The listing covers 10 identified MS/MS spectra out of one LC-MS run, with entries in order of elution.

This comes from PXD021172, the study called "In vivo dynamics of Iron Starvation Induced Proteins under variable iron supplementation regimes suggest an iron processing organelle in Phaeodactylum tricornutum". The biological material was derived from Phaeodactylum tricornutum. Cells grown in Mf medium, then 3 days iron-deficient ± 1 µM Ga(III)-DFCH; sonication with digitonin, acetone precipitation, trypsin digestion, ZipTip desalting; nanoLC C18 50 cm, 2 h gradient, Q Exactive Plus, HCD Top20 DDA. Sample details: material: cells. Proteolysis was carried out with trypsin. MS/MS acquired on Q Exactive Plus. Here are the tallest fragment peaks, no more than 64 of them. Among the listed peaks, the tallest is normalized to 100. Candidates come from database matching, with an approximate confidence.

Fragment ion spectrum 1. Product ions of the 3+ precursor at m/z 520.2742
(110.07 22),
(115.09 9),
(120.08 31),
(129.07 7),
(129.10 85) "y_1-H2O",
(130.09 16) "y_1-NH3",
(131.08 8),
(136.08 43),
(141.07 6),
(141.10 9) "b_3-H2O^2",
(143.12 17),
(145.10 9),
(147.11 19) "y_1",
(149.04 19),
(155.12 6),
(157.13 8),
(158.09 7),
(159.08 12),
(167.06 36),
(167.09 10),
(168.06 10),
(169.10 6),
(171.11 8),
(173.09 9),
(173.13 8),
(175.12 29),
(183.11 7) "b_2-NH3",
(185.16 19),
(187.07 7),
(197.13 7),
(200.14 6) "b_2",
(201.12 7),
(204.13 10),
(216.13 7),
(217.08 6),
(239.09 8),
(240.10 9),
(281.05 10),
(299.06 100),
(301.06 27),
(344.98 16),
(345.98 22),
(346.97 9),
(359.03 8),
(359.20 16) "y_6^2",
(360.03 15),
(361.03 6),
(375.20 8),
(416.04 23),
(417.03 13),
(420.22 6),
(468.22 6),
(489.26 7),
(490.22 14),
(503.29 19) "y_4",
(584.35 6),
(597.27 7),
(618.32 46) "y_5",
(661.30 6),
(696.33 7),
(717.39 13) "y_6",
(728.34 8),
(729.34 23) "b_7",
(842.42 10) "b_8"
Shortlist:
1. KAVDEADLVDAERK [90%]

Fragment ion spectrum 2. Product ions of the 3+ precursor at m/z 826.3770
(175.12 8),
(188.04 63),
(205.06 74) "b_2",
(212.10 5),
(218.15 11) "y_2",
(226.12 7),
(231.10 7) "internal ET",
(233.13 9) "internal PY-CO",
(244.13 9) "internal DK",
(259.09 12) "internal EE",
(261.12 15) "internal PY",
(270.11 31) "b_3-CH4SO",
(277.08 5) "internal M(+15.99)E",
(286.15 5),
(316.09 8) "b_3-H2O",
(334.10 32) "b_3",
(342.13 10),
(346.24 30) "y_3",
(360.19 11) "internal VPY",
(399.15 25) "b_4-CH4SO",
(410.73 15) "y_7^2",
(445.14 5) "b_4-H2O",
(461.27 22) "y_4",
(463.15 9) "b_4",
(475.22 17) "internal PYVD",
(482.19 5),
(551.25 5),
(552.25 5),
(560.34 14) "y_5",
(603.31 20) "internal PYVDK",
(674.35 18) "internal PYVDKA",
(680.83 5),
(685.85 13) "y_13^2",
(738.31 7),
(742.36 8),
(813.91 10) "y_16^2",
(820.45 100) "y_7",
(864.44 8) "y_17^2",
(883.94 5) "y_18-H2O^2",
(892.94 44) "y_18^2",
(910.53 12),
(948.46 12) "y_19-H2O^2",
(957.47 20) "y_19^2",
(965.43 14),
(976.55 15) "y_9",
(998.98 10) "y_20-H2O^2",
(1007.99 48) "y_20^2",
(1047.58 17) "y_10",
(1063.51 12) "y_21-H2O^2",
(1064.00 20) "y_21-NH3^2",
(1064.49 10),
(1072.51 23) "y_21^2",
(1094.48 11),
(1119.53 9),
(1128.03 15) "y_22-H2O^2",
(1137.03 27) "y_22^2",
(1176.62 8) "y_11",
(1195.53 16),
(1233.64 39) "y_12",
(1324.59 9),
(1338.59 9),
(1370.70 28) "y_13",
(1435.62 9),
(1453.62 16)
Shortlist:
1. GM(+15.99)EETEGTNAAHGEAGVPYVDKAK [99%]

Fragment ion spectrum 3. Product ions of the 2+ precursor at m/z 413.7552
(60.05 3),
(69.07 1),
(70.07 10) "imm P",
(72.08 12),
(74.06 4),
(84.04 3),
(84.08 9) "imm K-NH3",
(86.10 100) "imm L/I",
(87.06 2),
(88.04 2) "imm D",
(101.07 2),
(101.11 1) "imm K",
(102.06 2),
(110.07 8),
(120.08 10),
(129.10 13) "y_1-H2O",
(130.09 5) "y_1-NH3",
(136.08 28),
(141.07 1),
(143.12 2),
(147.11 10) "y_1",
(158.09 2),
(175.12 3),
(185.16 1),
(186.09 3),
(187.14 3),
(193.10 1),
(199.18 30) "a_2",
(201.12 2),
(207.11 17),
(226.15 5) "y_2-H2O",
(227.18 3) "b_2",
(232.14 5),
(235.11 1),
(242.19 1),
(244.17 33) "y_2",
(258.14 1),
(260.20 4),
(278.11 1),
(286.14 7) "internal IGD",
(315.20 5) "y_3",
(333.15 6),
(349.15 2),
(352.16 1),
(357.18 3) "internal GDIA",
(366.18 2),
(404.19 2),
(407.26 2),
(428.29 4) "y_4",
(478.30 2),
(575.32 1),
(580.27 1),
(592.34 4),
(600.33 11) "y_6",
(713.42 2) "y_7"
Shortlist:
1. LIGDIAPK [99%]
Likely also present: AYNAFLK, 2+, precursor 413.73. Ions: 235.11 b_2; 260.20 y_2; 349.15 b_3; 407.26 y_3; 478.30 y_4; 592.34 y_5

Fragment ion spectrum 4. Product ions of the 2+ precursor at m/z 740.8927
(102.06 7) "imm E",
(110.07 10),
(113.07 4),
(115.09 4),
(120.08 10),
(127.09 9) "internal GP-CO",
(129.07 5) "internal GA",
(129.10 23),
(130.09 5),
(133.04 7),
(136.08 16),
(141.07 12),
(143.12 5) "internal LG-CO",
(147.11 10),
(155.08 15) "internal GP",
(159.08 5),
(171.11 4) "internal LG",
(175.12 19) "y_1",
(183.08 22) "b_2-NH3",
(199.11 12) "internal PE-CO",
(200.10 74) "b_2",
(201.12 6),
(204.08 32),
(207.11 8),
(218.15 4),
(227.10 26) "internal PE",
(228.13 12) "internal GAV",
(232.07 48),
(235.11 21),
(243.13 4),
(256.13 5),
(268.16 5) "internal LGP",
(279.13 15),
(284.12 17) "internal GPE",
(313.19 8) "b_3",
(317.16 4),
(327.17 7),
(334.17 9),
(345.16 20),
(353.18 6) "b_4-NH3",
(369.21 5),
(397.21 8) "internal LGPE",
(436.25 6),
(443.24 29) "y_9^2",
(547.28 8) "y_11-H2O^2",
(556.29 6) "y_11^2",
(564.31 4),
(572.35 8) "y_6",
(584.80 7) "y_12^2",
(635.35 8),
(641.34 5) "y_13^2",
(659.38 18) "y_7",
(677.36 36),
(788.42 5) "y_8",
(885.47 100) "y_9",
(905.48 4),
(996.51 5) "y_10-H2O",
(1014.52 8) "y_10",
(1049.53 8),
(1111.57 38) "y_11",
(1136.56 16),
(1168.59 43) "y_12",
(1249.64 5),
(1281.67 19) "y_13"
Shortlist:
1. AQLGPEPESGGAVIR [99%]
Likely also present: C(+57.02)AISGSGNVAQFAAK, 2+, precursor 740.86. Ions: 147.11 y_1; 218.15 y_2; 232.07 b_2; 345.16 b_3; 436.25 y_4; 564.31 y_5; 635.35 y_6; 905.48 y_9; 1049.53 y_11; 1136.56 y_12

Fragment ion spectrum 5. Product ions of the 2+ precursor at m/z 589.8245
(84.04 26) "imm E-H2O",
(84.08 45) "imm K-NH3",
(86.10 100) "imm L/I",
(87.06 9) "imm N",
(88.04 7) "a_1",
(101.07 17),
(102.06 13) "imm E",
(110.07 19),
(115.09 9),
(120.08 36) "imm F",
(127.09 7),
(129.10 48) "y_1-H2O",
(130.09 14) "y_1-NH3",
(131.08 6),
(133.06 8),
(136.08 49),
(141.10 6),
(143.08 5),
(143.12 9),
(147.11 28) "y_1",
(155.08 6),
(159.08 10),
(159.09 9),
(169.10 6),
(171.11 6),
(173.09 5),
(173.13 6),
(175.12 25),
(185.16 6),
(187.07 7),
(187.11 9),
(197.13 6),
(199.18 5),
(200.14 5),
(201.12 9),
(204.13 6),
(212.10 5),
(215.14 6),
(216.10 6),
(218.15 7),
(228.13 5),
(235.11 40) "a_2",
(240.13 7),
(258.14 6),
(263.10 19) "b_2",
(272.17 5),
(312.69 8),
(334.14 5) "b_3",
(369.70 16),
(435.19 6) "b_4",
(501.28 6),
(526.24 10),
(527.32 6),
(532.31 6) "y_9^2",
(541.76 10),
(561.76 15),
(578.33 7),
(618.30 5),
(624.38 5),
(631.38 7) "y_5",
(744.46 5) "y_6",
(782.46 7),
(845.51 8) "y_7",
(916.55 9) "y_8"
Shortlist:
1. DFATLKENLK [99%]

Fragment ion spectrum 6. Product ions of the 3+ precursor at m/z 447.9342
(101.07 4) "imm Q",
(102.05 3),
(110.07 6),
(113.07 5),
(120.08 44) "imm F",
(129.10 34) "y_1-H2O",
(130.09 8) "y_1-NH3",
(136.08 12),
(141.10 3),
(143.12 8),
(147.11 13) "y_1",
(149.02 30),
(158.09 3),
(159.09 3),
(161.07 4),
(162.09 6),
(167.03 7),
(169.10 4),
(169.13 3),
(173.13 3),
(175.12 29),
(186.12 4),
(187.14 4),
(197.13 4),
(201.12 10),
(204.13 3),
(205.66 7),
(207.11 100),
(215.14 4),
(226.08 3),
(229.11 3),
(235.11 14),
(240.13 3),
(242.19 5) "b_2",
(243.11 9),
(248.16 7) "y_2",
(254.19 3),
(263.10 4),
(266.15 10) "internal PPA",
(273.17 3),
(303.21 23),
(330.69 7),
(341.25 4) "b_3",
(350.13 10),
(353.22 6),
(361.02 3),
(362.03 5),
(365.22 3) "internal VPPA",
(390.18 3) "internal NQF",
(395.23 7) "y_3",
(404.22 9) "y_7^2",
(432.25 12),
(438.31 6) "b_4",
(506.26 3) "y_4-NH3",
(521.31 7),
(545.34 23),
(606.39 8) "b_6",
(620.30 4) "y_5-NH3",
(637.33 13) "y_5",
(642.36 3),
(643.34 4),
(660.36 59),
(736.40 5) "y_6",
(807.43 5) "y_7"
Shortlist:
1. LKVPPAVNQFTK [99%]

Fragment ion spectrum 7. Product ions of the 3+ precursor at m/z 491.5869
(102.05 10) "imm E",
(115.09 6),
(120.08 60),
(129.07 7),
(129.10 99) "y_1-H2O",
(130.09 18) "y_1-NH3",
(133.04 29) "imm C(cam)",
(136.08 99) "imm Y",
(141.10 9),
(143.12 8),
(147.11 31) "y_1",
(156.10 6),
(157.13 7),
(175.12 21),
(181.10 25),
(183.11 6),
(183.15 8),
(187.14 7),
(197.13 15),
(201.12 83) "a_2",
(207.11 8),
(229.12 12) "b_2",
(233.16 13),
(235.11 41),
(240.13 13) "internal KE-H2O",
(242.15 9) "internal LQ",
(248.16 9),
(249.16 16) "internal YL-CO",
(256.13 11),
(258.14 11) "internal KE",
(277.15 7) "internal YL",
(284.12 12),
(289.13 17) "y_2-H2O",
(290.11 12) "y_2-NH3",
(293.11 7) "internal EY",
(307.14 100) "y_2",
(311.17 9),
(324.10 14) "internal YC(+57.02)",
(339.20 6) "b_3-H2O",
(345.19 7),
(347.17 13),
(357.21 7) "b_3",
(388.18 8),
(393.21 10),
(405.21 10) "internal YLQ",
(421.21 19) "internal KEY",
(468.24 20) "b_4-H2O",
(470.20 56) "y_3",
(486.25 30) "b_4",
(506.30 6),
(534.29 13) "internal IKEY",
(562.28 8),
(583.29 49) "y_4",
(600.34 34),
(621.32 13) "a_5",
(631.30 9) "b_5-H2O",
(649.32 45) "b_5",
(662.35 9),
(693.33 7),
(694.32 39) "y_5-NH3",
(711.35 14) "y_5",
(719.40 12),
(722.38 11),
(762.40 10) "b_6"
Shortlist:
1. DIKEYLQLYC(+57.02)K [99%]

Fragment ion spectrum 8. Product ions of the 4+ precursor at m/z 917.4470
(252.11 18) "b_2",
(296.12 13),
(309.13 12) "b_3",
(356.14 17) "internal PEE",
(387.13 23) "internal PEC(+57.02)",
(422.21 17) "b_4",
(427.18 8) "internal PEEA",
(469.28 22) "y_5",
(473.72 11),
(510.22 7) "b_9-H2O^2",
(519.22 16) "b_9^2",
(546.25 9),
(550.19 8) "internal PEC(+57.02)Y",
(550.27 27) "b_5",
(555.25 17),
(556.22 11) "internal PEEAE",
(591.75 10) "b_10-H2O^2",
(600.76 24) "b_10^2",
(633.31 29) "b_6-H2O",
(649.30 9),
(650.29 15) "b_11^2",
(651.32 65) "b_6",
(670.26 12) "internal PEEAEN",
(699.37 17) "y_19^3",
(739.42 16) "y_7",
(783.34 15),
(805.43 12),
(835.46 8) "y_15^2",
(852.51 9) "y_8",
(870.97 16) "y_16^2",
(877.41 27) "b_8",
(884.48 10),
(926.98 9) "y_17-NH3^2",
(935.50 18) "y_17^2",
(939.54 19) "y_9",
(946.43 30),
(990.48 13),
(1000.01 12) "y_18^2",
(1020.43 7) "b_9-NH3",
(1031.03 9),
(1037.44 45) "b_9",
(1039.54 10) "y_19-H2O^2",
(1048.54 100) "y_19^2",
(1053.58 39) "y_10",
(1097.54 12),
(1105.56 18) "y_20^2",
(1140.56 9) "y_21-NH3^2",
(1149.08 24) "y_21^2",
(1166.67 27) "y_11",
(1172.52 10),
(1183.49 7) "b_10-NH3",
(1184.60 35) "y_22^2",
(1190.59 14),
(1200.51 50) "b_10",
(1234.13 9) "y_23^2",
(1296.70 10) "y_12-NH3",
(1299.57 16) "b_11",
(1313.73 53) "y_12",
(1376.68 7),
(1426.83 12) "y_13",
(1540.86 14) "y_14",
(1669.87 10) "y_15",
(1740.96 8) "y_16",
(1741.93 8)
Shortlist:
1. NHGIQTPEC(+57.02)YVASNPEEAENIFLNSLNRPGAPK [99%]

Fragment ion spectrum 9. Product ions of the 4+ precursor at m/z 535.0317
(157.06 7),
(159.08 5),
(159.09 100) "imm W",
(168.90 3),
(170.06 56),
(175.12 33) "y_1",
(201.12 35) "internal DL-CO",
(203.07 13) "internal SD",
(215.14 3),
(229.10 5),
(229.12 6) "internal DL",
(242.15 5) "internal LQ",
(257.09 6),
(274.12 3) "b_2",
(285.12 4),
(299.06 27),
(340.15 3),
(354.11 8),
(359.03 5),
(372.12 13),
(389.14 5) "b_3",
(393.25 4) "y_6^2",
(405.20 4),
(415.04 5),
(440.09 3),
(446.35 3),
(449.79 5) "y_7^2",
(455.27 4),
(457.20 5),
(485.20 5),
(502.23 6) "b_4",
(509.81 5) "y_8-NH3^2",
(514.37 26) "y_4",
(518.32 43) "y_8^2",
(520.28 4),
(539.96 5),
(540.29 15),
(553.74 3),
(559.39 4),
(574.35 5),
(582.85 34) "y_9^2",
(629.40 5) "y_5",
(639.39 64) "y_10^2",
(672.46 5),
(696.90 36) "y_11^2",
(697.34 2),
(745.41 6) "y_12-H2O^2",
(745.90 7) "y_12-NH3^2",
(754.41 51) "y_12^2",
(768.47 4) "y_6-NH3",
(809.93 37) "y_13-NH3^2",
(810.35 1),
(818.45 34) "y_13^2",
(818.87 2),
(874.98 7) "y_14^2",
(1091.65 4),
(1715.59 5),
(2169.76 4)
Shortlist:
1. WSDLQDDLEHIRDILLR [99%]

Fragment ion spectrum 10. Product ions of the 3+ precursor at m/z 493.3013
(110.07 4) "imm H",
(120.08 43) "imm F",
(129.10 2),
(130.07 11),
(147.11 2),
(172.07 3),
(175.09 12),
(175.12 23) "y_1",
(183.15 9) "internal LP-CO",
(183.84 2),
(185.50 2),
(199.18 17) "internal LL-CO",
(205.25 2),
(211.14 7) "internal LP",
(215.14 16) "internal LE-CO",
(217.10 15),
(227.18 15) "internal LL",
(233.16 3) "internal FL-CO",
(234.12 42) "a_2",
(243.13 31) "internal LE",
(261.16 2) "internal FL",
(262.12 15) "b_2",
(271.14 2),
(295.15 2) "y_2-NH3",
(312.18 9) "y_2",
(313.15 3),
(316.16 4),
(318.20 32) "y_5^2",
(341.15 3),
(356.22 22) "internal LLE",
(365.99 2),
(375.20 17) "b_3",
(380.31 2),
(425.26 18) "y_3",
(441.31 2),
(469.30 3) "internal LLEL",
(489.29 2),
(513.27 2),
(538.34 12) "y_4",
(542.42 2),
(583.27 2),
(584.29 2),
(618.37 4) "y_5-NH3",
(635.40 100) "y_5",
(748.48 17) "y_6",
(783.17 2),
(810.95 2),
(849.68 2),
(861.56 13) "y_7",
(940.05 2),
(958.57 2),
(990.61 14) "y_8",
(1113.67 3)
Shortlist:
1. NFLLELLPLLHR [99%]